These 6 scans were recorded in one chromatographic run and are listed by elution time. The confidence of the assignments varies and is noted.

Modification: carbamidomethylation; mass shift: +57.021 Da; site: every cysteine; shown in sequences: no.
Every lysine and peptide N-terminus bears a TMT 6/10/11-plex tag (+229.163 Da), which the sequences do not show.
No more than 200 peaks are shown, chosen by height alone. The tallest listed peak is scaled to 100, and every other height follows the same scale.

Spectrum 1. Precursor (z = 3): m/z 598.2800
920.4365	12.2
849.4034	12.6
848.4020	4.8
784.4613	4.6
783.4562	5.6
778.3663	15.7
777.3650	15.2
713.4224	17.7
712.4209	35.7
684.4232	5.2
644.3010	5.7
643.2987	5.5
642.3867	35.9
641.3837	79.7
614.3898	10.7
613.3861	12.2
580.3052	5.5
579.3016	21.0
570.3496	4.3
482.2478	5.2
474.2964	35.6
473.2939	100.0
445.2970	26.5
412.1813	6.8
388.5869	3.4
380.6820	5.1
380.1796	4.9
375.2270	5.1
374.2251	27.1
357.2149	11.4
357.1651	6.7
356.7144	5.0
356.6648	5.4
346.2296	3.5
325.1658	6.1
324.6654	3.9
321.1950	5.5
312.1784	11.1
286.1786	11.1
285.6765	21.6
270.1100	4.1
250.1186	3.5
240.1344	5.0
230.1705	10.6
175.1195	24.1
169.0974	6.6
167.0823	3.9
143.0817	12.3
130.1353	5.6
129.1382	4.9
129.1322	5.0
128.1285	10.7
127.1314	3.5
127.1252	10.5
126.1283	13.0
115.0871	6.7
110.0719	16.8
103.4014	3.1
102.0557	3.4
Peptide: GSVPAAAAES(ph)PSM(ox)HR
Confidence: almost certain, 98%
Alternatives: none found
Identified fragments:
| m/z | ion |
|---|---|
| 102.0557 | Imm-E |
| 110.0719 | Imm-H |
| 115.0871 | internal-AA-CO |
| 126.1283 | reporter |
| 127.1252 | reporter |
| 127.1314 | reporter |
| 128.1285 | reporter |
| 129.1322 | reporter |
| 129.1382 | reporter |
| 130.1353 | reporter |
| 143.0817 | internal-AA |
| 169.0974 | internal-PA |
| 175.1195 | y1 |
| 230.1705 | intact tag |
| 240.1344 | internal-PAA |
| 312.1784 | y2 |
| 346.2296 | a2 |
| 356.6648 | y6-H3PO4^2 |
| 374.2251 | b2 |
| 375.2270 | b2 M+1 |
| 445.2970 | a3 |
| 473.2939 | b3 |
| 474.2964 | b3 M+1 |
| 482.2478 | y4-CH4SO |
| 570.3496 | b4 |
| 579.3016 | y5-CH4SO |
| 580.3052 | y5-CH4SO M+1 |
| 613.3861 | a5 |
| 641.3837 | b5 |
| 642.3867 | b5 M+1 |
| 643.2987 | y5 |
| 684.4232 | a6 |
| 712.4209 | b6 |
| 713.4224 | b6 M+1 |
| 783.4562 | b7 |
| 784.4613 | b7 M+1 |

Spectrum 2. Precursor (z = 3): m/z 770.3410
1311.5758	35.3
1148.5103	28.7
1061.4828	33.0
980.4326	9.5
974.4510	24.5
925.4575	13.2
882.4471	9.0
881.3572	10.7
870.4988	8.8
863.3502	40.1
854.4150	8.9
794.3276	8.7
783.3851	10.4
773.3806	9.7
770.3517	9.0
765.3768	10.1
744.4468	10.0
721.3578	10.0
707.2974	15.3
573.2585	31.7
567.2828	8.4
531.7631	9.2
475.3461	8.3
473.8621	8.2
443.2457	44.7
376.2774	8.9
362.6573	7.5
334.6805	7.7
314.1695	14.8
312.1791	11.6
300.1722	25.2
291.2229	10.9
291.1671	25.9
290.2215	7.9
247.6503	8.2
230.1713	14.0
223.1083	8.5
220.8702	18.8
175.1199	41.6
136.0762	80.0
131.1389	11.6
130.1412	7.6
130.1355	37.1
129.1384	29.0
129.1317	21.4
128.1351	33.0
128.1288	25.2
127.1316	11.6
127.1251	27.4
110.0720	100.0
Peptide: GSS(ph)PSSSVYSSSNTVTCHR
Confidence: more likely than not, 80%
Alternatives: GS(ph)SPSSSVYSSSNTVTCHR, less likely, 15%
The peaks do not settle the modification site.
Identified fragments (top candidate):
| m/z | ion |
|---|---|
| 110.0720 | Imm-H |
| 127.1251 | reporter |
| 127.1316 | reporter |
| 128.1288 | reporter |
| 128.1351 | reporter |
| 129.1317 | reporter |
| 129.1384 | reporter |
| 130.1355 | reporter |
| 130.1412 | reporter |
| 131.1389 | reporter |
| 136.0762 | Imm-Y |
| 175.1199 | y1 |
| 230.1713 | intact tag |
| 312.1791 | y2 |
| 443.2457 | b3-H3PO4 |
| 573.2585 | y4 |
| 707.2974 | b5-H2O |
| 773.3806 | y6 |
| 794.3276 | b6-H2O |
| 881.3572 | b7-H2O |
| 974.4510 | y8 |
| 980.4326 | b8-H2O |
| 1061.4828 | y9 |
| 1148.5103 | y10 |
| 1311.5758 | y11 |

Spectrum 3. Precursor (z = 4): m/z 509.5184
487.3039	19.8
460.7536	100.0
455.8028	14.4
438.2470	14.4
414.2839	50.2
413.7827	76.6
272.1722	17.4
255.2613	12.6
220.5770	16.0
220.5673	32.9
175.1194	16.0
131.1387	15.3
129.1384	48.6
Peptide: AKPAM(ox)PQDSVPS(ph)PR
Confidence: highly likely, 85%
Alternatives: none found
Identified fragments:
| m/z | ion |
|---|---|
| 129.1384 | reporter |
| 131.1387 | reporter |
| 175.1194 | y1 |
| 272.1722 | y2 |
| 413.7827 | b4^2 |
| 414.2839 | b4^2 M+1 |
| 438.2470 | y4-H3PO4 |
| 487.3039 | b5^2 |

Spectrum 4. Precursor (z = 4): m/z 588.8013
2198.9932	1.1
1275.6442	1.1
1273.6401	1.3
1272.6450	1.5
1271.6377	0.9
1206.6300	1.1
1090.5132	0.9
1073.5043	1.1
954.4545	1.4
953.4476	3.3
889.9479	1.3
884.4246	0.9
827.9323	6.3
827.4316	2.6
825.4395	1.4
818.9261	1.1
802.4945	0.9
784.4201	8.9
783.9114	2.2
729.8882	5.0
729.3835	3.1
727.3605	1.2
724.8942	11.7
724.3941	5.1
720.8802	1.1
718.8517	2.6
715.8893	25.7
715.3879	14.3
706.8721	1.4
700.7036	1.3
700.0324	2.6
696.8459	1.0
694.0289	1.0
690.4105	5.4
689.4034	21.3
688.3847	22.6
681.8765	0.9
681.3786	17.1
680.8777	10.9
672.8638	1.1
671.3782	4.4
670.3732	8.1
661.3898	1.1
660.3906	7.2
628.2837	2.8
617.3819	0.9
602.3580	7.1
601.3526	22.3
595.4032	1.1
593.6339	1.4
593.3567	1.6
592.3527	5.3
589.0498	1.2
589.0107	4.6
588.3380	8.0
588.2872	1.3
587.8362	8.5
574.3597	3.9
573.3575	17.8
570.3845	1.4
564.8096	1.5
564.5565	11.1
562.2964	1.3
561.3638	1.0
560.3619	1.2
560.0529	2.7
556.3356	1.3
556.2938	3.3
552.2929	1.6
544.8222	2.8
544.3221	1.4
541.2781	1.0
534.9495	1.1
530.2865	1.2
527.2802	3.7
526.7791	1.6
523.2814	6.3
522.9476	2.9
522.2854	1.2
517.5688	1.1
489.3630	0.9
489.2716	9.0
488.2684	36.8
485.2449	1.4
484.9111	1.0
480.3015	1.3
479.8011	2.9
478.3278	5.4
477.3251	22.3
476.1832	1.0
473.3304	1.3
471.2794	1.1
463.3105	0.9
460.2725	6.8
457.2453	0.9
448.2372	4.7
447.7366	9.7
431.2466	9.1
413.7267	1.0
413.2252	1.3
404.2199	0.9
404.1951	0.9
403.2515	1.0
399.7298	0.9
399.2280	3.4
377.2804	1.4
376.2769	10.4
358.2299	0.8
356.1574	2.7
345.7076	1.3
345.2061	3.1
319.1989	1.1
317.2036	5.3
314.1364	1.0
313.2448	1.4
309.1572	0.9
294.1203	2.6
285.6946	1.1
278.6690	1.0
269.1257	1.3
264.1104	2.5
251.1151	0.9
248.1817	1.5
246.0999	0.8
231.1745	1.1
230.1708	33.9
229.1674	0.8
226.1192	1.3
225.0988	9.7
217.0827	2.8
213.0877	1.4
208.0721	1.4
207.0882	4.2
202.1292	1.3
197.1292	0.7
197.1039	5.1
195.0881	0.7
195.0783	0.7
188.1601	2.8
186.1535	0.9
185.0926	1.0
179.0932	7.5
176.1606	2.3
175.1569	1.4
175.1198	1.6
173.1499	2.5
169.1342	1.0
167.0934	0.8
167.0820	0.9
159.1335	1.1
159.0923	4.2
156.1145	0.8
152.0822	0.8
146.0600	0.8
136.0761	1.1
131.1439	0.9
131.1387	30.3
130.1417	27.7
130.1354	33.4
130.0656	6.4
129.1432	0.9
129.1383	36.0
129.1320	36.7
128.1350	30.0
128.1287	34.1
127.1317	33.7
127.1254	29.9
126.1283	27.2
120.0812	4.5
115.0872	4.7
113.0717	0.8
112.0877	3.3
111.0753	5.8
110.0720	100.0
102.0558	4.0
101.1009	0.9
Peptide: SNGLSHS(ph)WSERIPDTK
Confidence: almost certain, 99%
Alternatives: none found
Identified fragments:
| m/z | ion |
|---|---|
| 102.0558 | Imm-E |
| 110.0720 | Imm-H |
| 111.0753 | Imm-H M+1 |
| 112.0877 | Imm-R-NH3 |
| 126.1283 | reporter |
| 127.1254 | reporter |
| 127.1317 | reporter |
| 128.1287 | reporter |
| 128.1350 | reporter |
| 129.1320 | reporter |
| 129.1383 | reporter |
| 129.1432 | reporter |
| 130.1354 | reporter |
| 130.1417 | reporter |
| 131.1387 | reporter |
| 131.1439 | reporter |
| 159.0923 | Imm-W |
| 185.0926 | internal-PD-CO |
| 197.1039 | internal-SH-CO |
| 207.0882 | internal-SH-H2O |
| 213.0877 | internal-PD |
| 217.0827 | internal-SE |
| 225.0988 | internal-SH |
| 230.1708 | intact tag |
| 231.1745 | intact tag M+1 |
| 314.1364 | internal-PDT |
| 317.2036 | b1 |
| 345.2061 | y4^2 |
| 345.7076 | y4^2 M+1 |
| 376.2769 | y1 |
| 377.2804 | y1 M+1 |
| 403.2515 | a2 |
| 404.2199 | b6-H2O^2 |
| 413.2252 | b6^2 |
| 413.7267 | b6^2 M+1 |
| 431.2466 | b2 |
| 447.7366 | b7-H3PO4^2 |
| 448.2372 | b7-H3PO4^2 M+1 |
| 460.2725 | a3 |
| 477.3251 | y2 |
| 478.3278 | y2 M+1 |
| 479.8011 | y6^2 |
| 480.3015 | y6^2 M+1 |
| 488.2684 | b3 |
| 489.2716 | b3 M+1 |
| 517.5688 | b11^3 |
| 544.3221 | y7^2 |
| 573.3575 | a4 |
| 574.3597 | a4 M+1 |
| 592.3527 | y3 |
| 593.3567 | y3 M+1 |
| 601.3526 | b4 |
| 602.3580 | b4 M+1 |
| 660.3906 | a5 |
| 661.3898 | a5 M+1 |
| 670.3732 | b5-H2O |
| 671.3782 | b5-H2O M+1 |
| 680.8777 | y9^2 |
| 681.3786 | y9^2 M+1 |
| 681.8765 | y9^2 M+2 |
| 688.3847 | b5 |
| 689.4034 | y4 |
| 690.4105 | y4 M+1 |
| 715.3879 | y10-H3PO4^2 |
| 783.9114 | y11-H3PO4^2 |
| 802.4945 | y5 |
| 825.4395 | b6 |
| 827.4316 | y12-H3PO4^2 |

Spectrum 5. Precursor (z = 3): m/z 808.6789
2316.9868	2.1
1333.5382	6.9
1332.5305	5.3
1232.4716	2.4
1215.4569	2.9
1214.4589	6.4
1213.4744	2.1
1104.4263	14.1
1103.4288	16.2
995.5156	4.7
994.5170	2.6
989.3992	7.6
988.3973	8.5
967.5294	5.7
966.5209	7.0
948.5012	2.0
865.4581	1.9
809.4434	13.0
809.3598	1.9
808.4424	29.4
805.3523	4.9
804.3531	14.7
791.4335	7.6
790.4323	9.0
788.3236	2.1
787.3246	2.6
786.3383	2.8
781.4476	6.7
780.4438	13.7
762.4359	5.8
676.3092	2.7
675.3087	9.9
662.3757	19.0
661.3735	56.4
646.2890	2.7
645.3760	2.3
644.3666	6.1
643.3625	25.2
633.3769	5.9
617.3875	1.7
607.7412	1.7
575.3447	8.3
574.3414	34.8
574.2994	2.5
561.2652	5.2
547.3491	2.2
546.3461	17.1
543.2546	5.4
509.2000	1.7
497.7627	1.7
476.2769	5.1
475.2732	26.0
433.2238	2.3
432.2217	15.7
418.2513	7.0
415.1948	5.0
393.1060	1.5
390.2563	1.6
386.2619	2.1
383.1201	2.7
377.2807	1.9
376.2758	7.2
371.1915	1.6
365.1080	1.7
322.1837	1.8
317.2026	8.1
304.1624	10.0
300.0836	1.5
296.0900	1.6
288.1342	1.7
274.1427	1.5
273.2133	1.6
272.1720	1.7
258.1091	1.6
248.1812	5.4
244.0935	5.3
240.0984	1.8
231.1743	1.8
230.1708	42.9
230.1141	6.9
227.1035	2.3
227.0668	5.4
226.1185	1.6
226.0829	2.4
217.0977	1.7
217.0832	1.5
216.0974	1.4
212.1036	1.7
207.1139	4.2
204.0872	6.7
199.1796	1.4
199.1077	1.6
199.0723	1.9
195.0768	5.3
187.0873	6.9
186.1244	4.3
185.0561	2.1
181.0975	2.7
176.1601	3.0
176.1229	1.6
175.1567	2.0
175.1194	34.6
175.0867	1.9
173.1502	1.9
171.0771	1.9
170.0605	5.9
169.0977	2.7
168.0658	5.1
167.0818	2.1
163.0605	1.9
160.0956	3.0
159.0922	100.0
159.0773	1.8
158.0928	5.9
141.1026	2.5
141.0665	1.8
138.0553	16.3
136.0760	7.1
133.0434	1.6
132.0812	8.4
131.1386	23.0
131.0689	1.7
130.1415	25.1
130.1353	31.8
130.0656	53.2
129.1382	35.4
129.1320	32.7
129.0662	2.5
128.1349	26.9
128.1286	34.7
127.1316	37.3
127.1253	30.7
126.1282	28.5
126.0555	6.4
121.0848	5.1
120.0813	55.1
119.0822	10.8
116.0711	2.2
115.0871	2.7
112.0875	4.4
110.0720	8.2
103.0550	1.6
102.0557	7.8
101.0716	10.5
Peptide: STGVSFWTQDS(ph)DENEQER
Confidence: highly likely, 90%
Alternatives: STGVSFWT(ph)QDSDENEQER, less likely, 10%
The peaks do not settle the modification site.
Identified fragments (top candidate):
| m/z | ion |
|---|---|
| 101.0716 | Imm-Q |
| 102.0557 | Imm-E |
| 112.0875 | Imm-R-NH3 |
| 120.0813 | Imm-F |
| 121.0848 | Imm-F M+1 |
| 126.1282 | reporter |
| 127.1253 | reporter |
| 127.1316 | reporter |
| 128.1286 | reporter |
| 128.1349 | reporter |
| 129.1320 | reporter |
| 129.1382 | reporter |
| 130.1353 | reporter |
| 130.1415 | reporter |
| 131.1386 | reporter |
| 141.0665 | internal-TG-H2O |
| 158.0928 | y1-NH3 |
| 159.0773 | internal-TG |
| 159.0922 | Imm-W |
| 160.0956 | Imm-W M+1 |
| 175.1194 | y1 |
| 176.1229 | y1 M+1 |
| 212.1036 | internal-TQ-H2O |
| 216.0974 | internal-QD-CO |
| 230.1141 | internal-TQ |
| 230.1708 | intact tag |
| 231.1743 | intact tag M+1 |
| 240.0984 | internal-EQ-H2O |
| 244.0935 | internal-QD |
| 258.1091 | internal-EQ |
| 288.1342 | internal-WT |
| 304.1624 | y2 |
| 317.2026 | b1 |
| 390.2563 | a2 |
| 415.1948 | y3-NH3 |
| 418.2513 | b2 |
| 432.2217 | y3 |
| 433.2238 | y3 M+1 |
| 475.2732 | b3 |
| 476.2769 | b3 M+1 |
| 543.2546 | y4-H2O |
| 546.3461 | a4 |
| 547.3491 | a4 M+1 |
| 561.2652 | y4 |
| 574.3414 | b4 |
| 575.3447 | b4 M+1 |
| 633.3769 | a5 |
| 643.3625 | b5-H2O |
| 644.3666 | b5-H2O M+1 |
| 645.3760 | b5-H2O M+2 |
| 661.3735 | b5 |
| 662.3757 | b5 M+1 |
| 675.3087 | y5 |
| 676.3092 | y5 M+1 |
| 786.3383 | y6-H2O |
| 787.3246 | y6-NH3 |
| 788.3236 | y6-NH3 M+1 |
| 790.4323 | b6-H2O |
| 791.4335 | b6-H2O M+1 |
| 804.3531 | y6 |
| 805.3523 | y6 M+1 |
| 966.5209 | a7 |
| 967.5294 | a7 M+1 |
| 988.3973 | y8-H3PO4 |
| 989.3992 | y8-H3PO4 M+1 |
| 994.5170 | b7 |
| 1103.4288 | y9-H3PO4 |
| 1104.4263 | y9-H3PO4 M+1 |
| 1332.5305 | y11-H3PO4 |
| 1333.5382 | y11-H3PO4 M+1 |

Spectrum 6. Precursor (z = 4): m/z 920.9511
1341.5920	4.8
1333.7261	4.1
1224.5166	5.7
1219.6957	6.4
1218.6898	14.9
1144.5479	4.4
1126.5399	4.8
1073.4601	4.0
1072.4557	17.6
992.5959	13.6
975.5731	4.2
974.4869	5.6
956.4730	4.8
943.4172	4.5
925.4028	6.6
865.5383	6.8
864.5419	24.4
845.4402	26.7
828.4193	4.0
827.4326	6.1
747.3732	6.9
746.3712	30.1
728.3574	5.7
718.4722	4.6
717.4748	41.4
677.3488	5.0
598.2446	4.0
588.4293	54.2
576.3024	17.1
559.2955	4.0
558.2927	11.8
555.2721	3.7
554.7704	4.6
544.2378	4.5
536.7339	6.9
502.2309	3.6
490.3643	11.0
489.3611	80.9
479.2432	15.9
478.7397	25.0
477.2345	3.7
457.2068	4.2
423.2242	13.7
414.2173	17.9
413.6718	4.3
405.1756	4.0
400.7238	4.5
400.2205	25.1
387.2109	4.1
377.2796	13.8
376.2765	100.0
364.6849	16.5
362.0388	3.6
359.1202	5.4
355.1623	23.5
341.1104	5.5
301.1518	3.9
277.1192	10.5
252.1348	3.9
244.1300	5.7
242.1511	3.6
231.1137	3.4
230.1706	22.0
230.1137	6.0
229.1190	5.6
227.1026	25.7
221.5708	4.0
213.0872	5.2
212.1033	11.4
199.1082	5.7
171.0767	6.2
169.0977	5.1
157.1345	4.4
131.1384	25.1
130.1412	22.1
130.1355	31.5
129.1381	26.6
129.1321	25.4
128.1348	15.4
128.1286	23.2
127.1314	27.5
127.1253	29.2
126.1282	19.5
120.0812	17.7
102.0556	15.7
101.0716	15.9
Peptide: CSVTS(ph)VESTVSSGTQTAIQDDPEQFEVIK
Confidence: highly likely, 85%
Alternatives: CSVT(ph)SVESTVSSGTQTAIQDDPEQFEVIK, less likely, 15%
The peaks do not settle the modification site.
Identified fragments (top candidate):
| m/z | ion |
|---|---|
| 101.0716 | Imm-Q |
| 102.0556 | Imm-E |
| 120.0812 | Imm-F |
| 126.1282 | reporter |
| 127.1253 | reporter |
| 127.1314 | reporter |
| 128.1286 | reporter |
| 128.1348 | reporter |
| 129.1321 | reporter |
| 129.1381 | reporter |
| 130.1355 | reporter |
| 130.1412 | reporter |
| 131.1384 | reporter |
| 199.1082 | internal-PE-CO |
| 212.1033 | internal-TQ-H2O |
| 213.0872 | internal-DP |
| 227.1026 | internal-PE |
| 229.1190 | internal-VE |
| 230.1137 | internal-TQ |
| 230.1706 | intact tag |
| 242.1511 | internal-IQ |
| 277.1192 | internal-FE |
| 301.1518 | internal-QTA |
| 355.1623 | internal-PEQ |
| 359.1202 | internal-QDD |
| 376.2765 | y1 |
| 377.2796 | y1 M+1 |
| 405.1756 | internal-EQF |
| 477.2345 | b2 |
| 489.3611 | y2 |
| 490.3643 | y2 M+1 |
| 502.2309 | internal-PEQF |
| 558.2927 | b3-H2O |
| 559.2955 | b3-H2O M+1 |
| 576.3024 | b3 |
| 588.4293 | y3 |
| 677.3488 | b4 |
| 717.4748 | y4 |
| 718.4722 | y4 M+1 |
| 746.3712 | b5-H3PO4 |
| 747.3732 | b5-H3PO4 M+1 |
| 845.4402 | y12^2 |
| 864.5419 | y5 |
| 865.5383 | y5 M+1 |
| 925.4028 | b6-H2O |
| 943.4172 | b6 |
| 974.4869 | b7-H3PO4 |
| 975.5731 | y6-NH3 |
| 992.5959 | y6 |
| 1072.4557 | b7 |
| 1073.4601 | b7 M+1 |
| 1218.6898 | y8 |
| 1219.6957 | y8 M+1 |
| 1333.7261 | y9 |
| 1341.5920 | b10-H2O |

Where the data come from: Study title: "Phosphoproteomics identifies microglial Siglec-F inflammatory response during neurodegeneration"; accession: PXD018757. The sample material stems from Mus musculus. Digest: trypsin. Fragmentation was done with HCD.